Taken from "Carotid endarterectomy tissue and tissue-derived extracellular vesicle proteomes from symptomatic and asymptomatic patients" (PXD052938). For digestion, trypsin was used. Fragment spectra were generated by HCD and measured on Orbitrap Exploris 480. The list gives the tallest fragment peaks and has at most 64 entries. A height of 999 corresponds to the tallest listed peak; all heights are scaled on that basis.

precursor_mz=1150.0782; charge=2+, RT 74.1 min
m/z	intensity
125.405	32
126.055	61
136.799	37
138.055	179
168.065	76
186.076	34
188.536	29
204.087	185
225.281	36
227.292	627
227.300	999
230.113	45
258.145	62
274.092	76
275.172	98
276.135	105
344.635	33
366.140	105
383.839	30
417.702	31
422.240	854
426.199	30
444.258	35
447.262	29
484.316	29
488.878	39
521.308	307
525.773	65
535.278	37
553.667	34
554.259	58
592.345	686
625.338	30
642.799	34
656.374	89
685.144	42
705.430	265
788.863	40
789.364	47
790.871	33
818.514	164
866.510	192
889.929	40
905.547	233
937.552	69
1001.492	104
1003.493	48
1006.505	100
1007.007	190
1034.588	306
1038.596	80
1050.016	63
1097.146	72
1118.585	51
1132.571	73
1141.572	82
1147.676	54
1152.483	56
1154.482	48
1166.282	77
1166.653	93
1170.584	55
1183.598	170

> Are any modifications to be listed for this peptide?
Affirmative: trioxidation on C10.

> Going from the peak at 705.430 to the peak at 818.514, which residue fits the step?
The two peaks differ by 113.084; this matches leucine or isoleucine (L/I), residue mass 113.084.

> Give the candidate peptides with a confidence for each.
- ISSPTETERC[+47.9847]IESLIAVFQK | 90%

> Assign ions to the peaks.
422.240  y3
592.345  y5
521.308  y4
1034.588  y9
705.430  y6
905.547  y8
1007.007  y17++ isotope
818.514  y7
276.135  int FQ
1001.492  b9
1006.505  y17++
275.172  y2
1141.572  p-NH3++
1050.016  y18++
258.145  y2-NH3
1152.483  b10
1147.676  y10
789.364  b14-H2O++ isotope
788.863  b14-H2O++
889.929  b16++

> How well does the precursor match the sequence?
The calculated value is m/z 1150.0779, and the resulting error is +0.2 ppm.